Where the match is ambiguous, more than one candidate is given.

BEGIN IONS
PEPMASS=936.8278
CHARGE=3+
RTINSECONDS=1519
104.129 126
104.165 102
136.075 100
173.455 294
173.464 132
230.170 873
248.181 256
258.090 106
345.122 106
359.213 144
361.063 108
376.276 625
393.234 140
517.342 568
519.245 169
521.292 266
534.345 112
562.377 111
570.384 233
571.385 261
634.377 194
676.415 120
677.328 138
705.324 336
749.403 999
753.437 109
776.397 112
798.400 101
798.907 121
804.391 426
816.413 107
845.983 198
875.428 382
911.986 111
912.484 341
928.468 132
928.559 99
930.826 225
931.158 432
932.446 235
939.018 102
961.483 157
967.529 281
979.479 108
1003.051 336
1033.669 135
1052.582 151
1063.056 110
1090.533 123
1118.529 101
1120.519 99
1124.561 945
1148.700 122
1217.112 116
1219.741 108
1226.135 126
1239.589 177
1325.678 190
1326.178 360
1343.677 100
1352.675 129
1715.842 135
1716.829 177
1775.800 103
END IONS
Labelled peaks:
- y1, 376.276
- y3, 562.377
- y4, 676.415
- y5, 1033.669
- y5^2, 517.342
- y6, 1148.700
- y7, 1219.741
- y10^2, 753.437
- y12^2, 845.983
- y13^2, 939.018
- y14^2, 967.529
- y15^2, 1003.051
- y16^2, 1052.582
- b1, 359.213
- b2, 519.245
- b3, 705.324
- b4, 804.391
- b5, 875.428
- b6, 932.446
- b7, 1118.529
- b14, 1775.800
- b18^2, 1217.112
- a3, 677.328
- a4, 776.397
- a7, 1090.533
- prec-H2O^3, 930.826
- prec-NH3^3, 931.158
- intact tag, 230.170
Proposed peptide: [TMT6plex]-EC[Carbamidomethyl]WVAGWGQTNAADK[TMT6plex]NSVK[TMT6plex] (0.99)
Mass error: -0.6 ppm | Intensity explained: 48% | Backbone bonds with an ion: 14 of 18 | Neutral mass: 2807.462 Da | Order taken from the database: G8-Q9, T10-A12, S17-V18

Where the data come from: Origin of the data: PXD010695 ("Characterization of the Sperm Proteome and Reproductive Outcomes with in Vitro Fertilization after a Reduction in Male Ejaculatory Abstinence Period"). Source organism: Homo sapiens. Recorded for this sample: material: sperm from semen; clinical group: normal. Proteolysis was carried out with trypsin. Instrument: Orbitrap Fusion (fragmentation by HCD).